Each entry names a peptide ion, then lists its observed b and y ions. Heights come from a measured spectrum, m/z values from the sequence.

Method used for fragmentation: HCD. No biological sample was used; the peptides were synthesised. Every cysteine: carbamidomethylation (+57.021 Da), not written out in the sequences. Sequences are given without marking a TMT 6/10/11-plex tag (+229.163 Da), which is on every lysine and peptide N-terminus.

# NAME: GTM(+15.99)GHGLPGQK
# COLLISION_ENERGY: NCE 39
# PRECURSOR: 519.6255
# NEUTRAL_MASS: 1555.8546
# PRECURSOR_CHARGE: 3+
329.708 <31%> y(4)²⁺
365.181 <54%> b(5)²⁺
376.276 <17%> y(1)
386.250 <1%> y(5)²⁺
388.239 <2%> b(2)
393.692 <100%> b(6)²⁺
450.234 <11%> b(7)²⁺
504.334 <10%> y(2)
535.275 <3%> b(3)
561.356 <24%> y(3)
592.296 <8%> b(4)
658.409 <86%> y(4)
729.355 <2%> b(5)
771.493 <2%> y(5)
786.377 <4%> b(6)
828.514 <4%> y(6)
899.461 <3%> b(7)

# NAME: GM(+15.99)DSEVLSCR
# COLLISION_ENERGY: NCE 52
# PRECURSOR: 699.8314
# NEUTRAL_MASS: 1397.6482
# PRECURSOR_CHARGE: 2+
175.119 <100%> y(1)
287.192 <36%> b(1)
335.150 <25%> y(2)
422.182 <16%> y(3)
434.227 <2%> b(2)
535.266 <12%> y(4)
549.254 <5%> b(3)
634.334 <19%> y(5)
636.286 <2%> b(4)
763.377 <7%> y(6)
765.329 <6%> b(5)
850.409 <18%> y(7)
965.436 <5%> y(8)

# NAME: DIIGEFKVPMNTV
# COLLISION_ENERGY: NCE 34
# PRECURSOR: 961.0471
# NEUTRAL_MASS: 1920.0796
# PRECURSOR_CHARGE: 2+
219.134 <4%> y(2)
333.177 <5%> y(3)
345.197 <99%> b(1)
458.281 <70%> b(2)
464.217 <2%> y(4)
561.270 <31%> y(5)
571.365 <43%> b(3)
628.387 <13%> b(4)
631.381 <100%> b(7)²⁺
660.339 <5%> y(6)
680.916 <94%> b(8)²⁺
729.442 <15%> b(9)²⁺
757.429 <29%> b(5)
794.962 <16%> b(10)²⁺
851.984 <20%> b(11)²⁺
902.508 <7%> b(12)²⁺
904.498 <14%> b(6)
1017.596 <9%> y(7)
1164.665 <6%> y(8)
1261.756 <17%> b(7)
1293.707 <2%> y(9)
1350.729 <9%> y(10)
1360.824 <12%> b(8)
1463.813 <4%> y(11)
1576.897 <1%> y(12)

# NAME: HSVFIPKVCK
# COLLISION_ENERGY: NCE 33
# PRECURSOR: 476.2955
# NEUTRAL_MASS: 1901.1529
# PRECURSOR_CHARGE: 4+
227.634 <2%> b(2)²⁺
277.168 <5%> b(3)²⁺
350.703 <7%> b(4)²⁺
363.900 <10%> y(5)³⁺
367.229 <3%> b(1)
376.276 <3%> y(1)
454.261 <7%> b(2)
496.820 <5%> y(4)²⁺
536.306 <5%> y(2)
545.346 <100%> y(5)²⁺
553.330 <16%> b(3)
601.888 <5%> y(6)²⁺
635.375 <2%> y(3)
675.423 <6%> y(7)²⁺
700.398 <16%> b(4)
813.482 <1%> b(5)

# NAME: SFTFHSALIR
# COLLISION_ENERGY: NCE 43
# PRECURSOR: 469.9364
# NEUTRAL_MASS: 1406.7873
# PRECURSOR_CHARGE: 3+
175.119 <66%> y(1)
288.203 <11%> y(2)
317.202 <63%> b(1)
348.711 <6%> y(6)²⁺
401.287 <11%> y(3)
425.226 <6%> b(5)²⁺
464.271 <89%> b(2)
468.742 <6%> b(6)²⁺
472.324 <29%> y(4)
546.303 <3%> y(9)²⁺
559.356 <94%> y(5)
565.318 <100%> b(3)
696.415 <17%> y(6)
712.387 <31%> b(4)
843.484 <3%> y(7)
944.531 <3%> y(8)

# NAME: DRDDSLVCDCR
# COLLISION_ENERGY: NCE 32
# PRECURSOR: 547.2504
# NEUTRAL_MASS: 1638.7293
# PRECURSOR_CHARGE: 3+
175.119 <4%> y(1)
251.153 <2%> b(2)²⁺
308.666 <9%> b(3)²⁺
335.150 <80%> y(2)
345.197 <2%> b(1)
355.141 <1%> y(5)²⁺
366.180 <66%> b(4)²⁺
409.696 <6%> b(5)²⁺
450.177 <2%> y(3)
466.238 <8%> b(6)²⁺
515.772 <13%> b(7)²⁺
595.787 <5%> b(8)²⁺
610.207 <13%> y(4)
648.277 <2%> y(10)²⁺
653.301 <100%> b(9)²⁺
709.276 <9%> y(5)
731.352 <1%> b(4)
733.316 <3%> b(10)²⁺
822.360 <3%> y(6)
909.392 <18%> y(7)
931.468 <2%> b(6)
1024.419 <2%> y(8)

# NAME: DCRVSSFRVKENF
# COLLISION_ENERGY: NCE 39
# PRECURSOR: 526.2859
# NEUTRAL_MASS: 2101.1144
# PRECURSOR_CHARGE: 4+
166.086 <6%> y(1)
280.129 <1%> y(2)
331.168 <9%> b(3)²⁺
345.197 <100%> b(1)
413.215 <2%> b(8)³⁺
424.218 <2%> b(5)²⁺
467.734 <6%> b(6)²⁺
505.228 <6%> b(2)
511.303 <2%> y(6)²⁺
533.305 <1%> y(11)³⁺
541.269 <4%> b(7)²⁺
584.837 <3%> y(7)²⁺
586.649 <66%> y(12)³⁺
608.338 <1%> b(11)³⁺
619.319 <4%> b(8)²⁺
628.353 <6%> y(8)²⁺
668.853 <2%> b(9)²⁺
671.869 <18%> y(9)²⁺
721.404 <12%> y(10)²⁺
766.430 <3%> y(4)
865.498 <2%> y(5)

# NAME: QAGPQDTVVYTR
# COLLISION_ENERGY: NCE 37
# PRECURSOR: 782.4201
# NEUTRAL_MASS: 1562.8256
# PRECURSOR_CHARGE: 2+
175.119 <69%> y(1)
276.167 <9%> y(2)
358.229 <91%> b(1)
429.266 <58%> b(2)
439.230 <14%> y(3)
486.287 <44%> b(3)
538.298 <14%> y(4)
637.367 <9%> y(5)
711.399 <17%> b(5)
738.414 <100%> y(6)
826.426 <53%> b(6)
853.441 <9%> y(7)
927.473 <31%> b(7)
1026.542 <33%> b(8)
1078.553 <27%> y(9)
1125.610 <20%> b(9)
1135.574 <48%> y(10)
1206.611 <73%> y(11)

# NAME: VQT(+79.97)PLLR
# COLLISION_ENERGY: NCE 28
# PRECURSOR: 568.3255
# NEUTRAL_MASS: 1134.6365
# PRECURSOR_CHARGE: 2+
175.119 <21%> y(1)
288.203 <8%> y(2)
329.239 <7%> b(1)
457.297 <3%> b(2)
498.340 <100%> y(4)
638.311 <3%> b(3)
848.448 <6%> b(5)
961.532 <5%> b(6)

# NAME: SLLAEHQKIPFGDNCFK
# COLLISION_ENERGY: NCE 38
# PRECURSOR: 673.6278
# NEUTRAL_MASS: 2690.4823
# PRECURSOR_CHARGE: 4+
317.202 <5%> b(1)
342.191 <4%> y(3)²⁺
376.276 <67%> y(1)
430.286 <13%> b(2)
440.758 <32%> b(6)²⁺
455.947 <100%> b(8)³⁺
493.641 <49%> b(9)³⁺
504.787 <38%> b(7)²⁺
523.344 <49%> y(2)
525.992 <3%> b(10)³⁺
543.370 <22%> b(3)
558.771 <1%> y(7)²⁺
575.015 <5%> b(11)³⁺
594.022 <2%> b(12)³⁺
607.297 <8%> y(8)²⁺
614.407 <28%> b(4)
632.365 <7%> b(13)³⁺
650.354 <5%> y(12)³⁺
670.379 <6%> b(14)³⁺
683.416 <47%> b(8)²⁺
693.368 <3%> y(13)³⁺
739.958 <29%> b(9)²⁺
743.450 <51%> b(5)
797.418 <13%> y(4)
842.468 <8%> y(10)²⁺
862.019 <1%> b(11)²⁺
880.509 <6%> b(6)
890.530 <2%> b(12)²⁺
906.498 <5%> y(11)²⁺
912.445 <3%> y(5)
948.043 <3%> b(13)²⁺
969.466 <12%> y(6)
1005.065 <2%> b(14)²⁺
1008.568 <1%> b(7)
1116.535 <4%> y(7)
1213.587 <17%> y(8)

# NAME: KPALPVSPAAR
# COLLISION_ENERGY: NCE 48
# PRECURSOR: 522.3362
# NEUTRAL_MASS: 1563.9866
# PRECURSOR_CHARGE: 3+
175.119 <79%> y(1)
207.627 <2%> y(4)²⁺
246.156 <9%> y(2)
294.218 <53%> b(1)²⁺
317.193 <7%> y(3)
342.744 <25%> b(2)²⁺
378.263 <100%> b(3)²⁺
414.246 <41%> y(4)
434.805 <97%> b(4)²⁺
483.331 <11%> b(5)²⁺
501.278 <41%> y(5)
532.865 <12%> b(6)²⁺
576.381 <7%> b(7)²⁺
587.428 <41%> b(1)
600.346 <20%> y(6)
684.481 <8%> b(2)
697.399 <68%> y(7)
755.518 <13%> b(3)
810.483 <8%> y(8)
868.602 <9%> b(4)
881.520 <6%> y(9)
978.573 <41%> y(10)

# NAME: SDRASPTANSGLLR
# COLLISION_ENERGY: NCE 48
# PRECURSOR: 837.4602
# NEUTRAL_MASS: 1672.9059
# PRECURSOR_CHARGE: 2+
175.119 <100%> y(1)
288.203 <10%> y(2)
317.202 <15%> b(1)
432.229 <46%> b(2)
458.309 <8%> y(4)
472.754 <7%> b(7)²⁺
508.272 <7%> b(8)²⁺
545.341 <9%> y(5)
565.294 <20%> b(9)²⁺
588.330 <9%> b(3)
608.810 <8%> b(10)²⁺
637.320 <13%> b(11)²⁺
659.367 <6%> b(4)
746.399 <3%> b(5)
928.521 <10%> y(9)
1015.537 <5%> b(8)
1086.590 <7%> y(11)

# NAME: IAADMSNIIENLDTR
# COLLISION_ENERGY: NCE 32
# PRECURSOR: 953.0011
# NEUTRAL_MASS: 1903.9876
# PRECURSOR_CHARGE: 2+
175.119 <7%> y(1)
276.167 <100%> y(2)
343.254 <57%> b(1)
414.291 <21%> b(2)
485.328 <7%> b(3)
600.355 <43%> b(4)
618.321 <14%> y(5)
731.396 <7%> b(5)
932.471 <14%> b(7)
1045.555 <21%> b(8)
1087.574 <14%> y(9)
1158.639 <14%> b(9)
1287.682 <14%> b(10)
1305.647 <29%> y(11)
1420.674 <7%> y(12)
1491.711 <14%> y(13)
1562.748 <29%> y(14)
1629.836 <29%> b(13)

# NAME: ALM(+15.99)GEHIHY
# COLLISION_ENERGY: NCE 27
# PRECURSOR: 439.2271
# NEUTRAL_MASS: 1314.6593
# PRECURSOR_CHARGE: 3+
182.081 <51%> y(1)
285.145 <19%> y(4)²⁺
301.207 <22%> b(1)
319.140 <37%> y(2)
349.666 <2%> y(5)²⁺
378.177 <6%> y(6)²⁺
414.291 <100%> b(2)
432.224 <15%> y(3)
442.729 <71%> b(6)²⁺
451.695 <3%> y(7)²⁺
499.271 <24%> b(7)²⁺
561.327 <11%> b(3)
567.800 <44%> b(8)²⁺
569.283 <25%> y(4)
618.348 <18%> b(4)
698.326 <4%> y(5)
747.391 <16%> b(5)
755.347 <23%> y(6)
884.450 <11%> b(6)
902.383 <1%> y(7)
997.534 <14%> b(7)